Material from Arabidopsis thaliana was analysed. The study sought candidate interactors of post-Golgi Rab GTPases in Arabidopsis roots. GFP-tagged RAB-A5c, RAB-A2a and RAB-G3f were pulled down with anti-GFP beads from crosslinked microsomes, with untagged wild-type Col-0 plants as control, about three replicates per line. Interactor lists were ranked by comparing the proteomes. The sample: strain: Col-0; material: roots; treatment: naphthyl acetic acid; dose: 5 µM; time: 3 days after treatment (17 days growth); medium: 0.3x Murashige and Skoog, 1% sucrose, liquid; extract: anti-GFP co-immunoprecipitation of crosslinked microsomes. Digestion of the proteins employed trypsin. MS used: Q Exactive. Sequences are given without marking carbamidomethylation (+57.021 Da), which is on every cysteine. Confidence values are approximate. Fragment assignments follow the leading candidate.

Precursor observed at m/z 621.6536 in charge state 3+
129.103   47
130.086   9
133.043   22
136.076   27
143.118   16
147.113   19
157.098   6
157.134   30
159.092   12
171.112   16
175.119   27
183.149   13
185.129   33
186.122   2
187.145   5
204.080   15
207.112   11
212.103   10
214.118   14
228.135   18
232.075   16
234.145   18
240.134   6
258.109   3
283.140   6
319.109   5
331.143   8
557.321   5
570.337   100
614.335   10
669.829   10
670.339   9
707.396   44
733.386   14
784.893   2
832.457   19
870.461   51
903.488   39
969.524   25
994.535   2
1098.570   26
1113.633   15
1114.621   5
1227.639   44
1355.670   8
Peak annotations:
* 129.103 = y1-H2O
* 130.086 = y1-NH3
* 133.043 = immonium C(cam)
* 143.118 = a2
* 147.113 = y1
* 171.112 = b2
* 212.103 = int(GGP)
* 234.145 = y2
* 319.109 = int(CAS)
* 331.143 = b3
* 557.321 = y10 2+
* 614.335 = y12 2+
* 733.386 = y6
* 832.457 = y7
* 903.488 = y8
* 1113.633 = y10
Proposed peptides:
1) VACASFGGPIAVIRDDSK | high
Precursor mass error: +1.8 ppm
Backbone bonds with an ion: 9 of 17
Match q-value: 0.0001
Order not shown by the fragments: V1-A2, A4-F6, P9-I10, I13-D16